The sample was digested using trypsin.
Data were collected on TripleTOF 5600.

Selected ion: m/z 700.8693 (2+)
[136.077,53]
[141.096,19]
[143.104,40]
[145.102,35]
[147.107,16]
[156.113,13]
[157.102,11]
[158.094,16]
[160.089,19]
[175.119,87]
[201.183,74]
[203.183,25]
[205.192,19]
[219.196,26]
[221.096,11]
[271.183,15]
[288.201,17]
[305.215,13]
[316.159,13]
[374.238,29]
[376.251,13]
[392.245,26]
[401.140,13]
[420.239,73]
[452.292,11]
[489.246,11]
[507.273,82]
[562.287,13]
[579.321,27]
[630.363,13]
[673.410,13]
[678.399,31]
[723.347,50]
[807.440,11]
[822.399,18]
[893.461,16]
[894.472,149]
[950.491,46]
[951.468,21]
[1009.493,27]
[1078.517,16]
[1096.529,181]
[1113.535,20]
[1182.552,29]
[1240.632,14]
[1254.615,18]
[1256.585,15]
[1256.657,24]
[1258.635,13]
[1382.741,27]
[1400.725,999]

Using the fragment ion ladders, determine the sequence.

For precursor m/z 700.8693 and charge 2+: neutral mass 1399.724 Da.

y series, C-terminal end first, starting from the mass of water plus a proton (19.018):
y1 175.119: +156.101 = R
y2 288.201: +113.082 = L/I
y? 579.321: +291.120 = a gap that could be Q + Y
y? 678.399: +99.078 = V
y? 807.440: +129.041 = E
y? 894.472: +87.032 = S
y? 1009.493: +115.021 = D
From the end of the y ladder to the whole peptide (MH+): 391.24 = S with the terminal +304.21

From a start of one proton (1.007), the b ions read from the N-terminal end:
b1 392.245: +391.238 = S with the terminal +304.21
b2 507.273: +115.028 = D
b4 723.347: +216.074 = a gap that could be D + T, or E + S
b5 822.399: +99.052 = V
b? 1113.535: +291.136 = a gap that could be Q + Y
Beyond the last b ion, up to the whole peptide (MH+, less water): 269.19 = a gap that could be L/I + R

That gives [+304.2054]-SDSEV[gap 291.136]LR; these steps do not settle the rest. Read L as L or I.

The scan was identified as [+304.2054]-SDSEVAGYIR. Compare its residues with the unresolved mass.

291.136: AGY, 291.122 by calculation
Peptide mass: 1399.725 Da (calculated).

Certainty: 99%
Fragment ions: immonium Y at 136.077, y1-17 at 158.094, y1 at 175.119, y2 at 288.201, whole tag at 305.215, b1 at 392.245, b2 at 507.273, y5 at 579.321, y6 at 678.399, b4 at 723.347, y7 at 807.440, b5 at 822.399, b6 at 893.461, y8 at 894.472, b7 at 950.491, y9 at 1009.493, b8 at 1113.535, precursor at 1400.725